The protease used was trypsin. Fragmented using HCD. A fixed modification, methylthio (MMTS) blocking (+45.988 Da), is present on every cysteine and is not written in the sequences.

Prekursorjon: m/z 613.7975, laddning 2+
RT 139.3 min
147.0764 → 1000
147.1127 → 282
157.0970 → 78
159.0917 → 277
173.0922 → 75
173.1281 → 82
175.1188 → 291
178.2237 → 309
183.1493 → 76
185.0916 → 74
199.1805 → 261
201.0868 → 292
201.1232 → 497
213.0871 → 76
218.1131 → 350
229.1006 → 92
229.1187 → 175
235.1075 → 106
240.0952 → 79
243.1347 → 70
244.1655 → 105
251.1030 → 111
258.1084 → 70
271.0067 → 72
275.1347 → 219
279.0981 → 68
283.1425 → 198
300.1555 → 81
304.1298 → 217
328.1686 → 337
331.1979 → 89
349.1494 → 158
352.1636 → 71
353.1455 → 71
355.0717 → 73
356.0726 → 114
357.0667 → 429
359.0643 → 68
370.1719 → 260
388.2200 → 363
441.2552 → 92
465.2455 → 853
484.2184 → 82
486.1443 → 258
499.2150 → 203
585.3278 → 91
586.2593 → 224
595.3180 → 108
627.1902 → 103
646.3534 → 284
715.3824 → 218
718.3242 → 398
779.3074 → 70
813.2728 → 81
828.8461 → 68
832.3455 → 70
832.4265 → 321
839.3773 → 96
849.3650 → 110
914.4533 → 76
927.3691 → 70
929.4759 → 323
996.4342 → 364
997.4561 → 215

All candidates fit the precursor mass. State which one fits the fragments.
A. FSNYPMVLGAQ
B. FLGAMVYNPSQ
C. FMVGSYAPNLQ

A, peptide FSNYPMVLGAQ. Matched b and y fragment ions: 8 for A, 1 for B and 1 for C.

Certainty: confident, 99%
Fragment annotation: 147.0764 (y1 +Q) | 218.1131 (y2 +A) | 275.1347 (y3 +G) | 388.2200 (y4 +L) | 715.3824 (y7 +PMV) | 235.1075 (b2 +FS) | 349.1494 (b3 +N) | 839.3773 (b7) | 201.0868 (y2-NH3) | 258.1084 (y3-NH3) | 328.1686 (PMV internal) | 441.2552 (PMVL internal)